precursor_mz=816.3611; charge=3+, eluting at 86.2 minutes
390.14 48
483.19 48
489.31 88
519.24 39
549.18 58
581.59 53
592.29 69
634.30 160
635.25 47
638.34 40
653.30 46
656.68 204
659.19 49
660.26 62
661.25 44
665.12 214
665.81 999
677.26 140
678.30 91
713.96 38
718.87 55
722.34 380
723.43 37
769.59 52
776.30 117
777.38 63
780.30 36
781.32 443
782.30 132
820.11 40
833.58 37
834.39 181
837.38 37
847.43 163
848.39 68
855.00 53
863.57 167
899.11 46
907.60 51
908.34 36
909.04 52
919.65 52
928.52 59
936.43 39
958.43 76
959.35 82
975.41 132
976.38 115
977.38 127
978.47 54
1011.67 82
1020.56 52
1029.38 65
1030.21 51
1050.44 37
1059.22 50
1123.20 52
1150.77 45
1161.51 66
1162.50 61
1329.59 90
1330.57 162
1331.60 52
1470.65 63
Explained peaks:
ion	m/z
y3	390.14
y8++	489.31
y4	519.24
b5-NH3	592.29
y5	634.30
y5 isotope	635.25
y14++	718.87
b6	722.34
b6 isotope	723.43
y15++	769.59
y6	781.32
y6 isotope	782.30
y16++	820.11
y17++	863.57
b18++	907.60
y8 or y19++	977.38
b20-H2O++	1020.56
y20++	1059.22
y21++	1123.20
b22++	1150.77
b15	1470.65
Suggested sequence: AMQYDLSTTGGNSGSPVFN[Deamidated]EKNE (good)
Mods: deamidation on N19
Formula: C102H155N27O41S
Monoisotopic mass: 2446.0594 Da
From protein: Glutamyl endopeptidase (sspA, P0C1U8)
Organism: Staphylococcus aureus
Order taken from the database: A1-M2, Y4-L6, G10-S15, P16-V17, K21-N22

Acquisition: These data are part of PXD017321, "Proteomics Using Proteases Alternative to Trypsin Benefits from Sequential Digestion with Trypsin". Sample: Schizosaccharomyces pombe OY26. Experimental condition: strain: oy26; material: whole cell lysate; extract: in-gel digest with GluC. Protease for the digest: Glu-C. The spectra come from LTQ Orbitrap Elite, and fragmentation was by CID. Fragment m/z values are accurate only to about 0.5.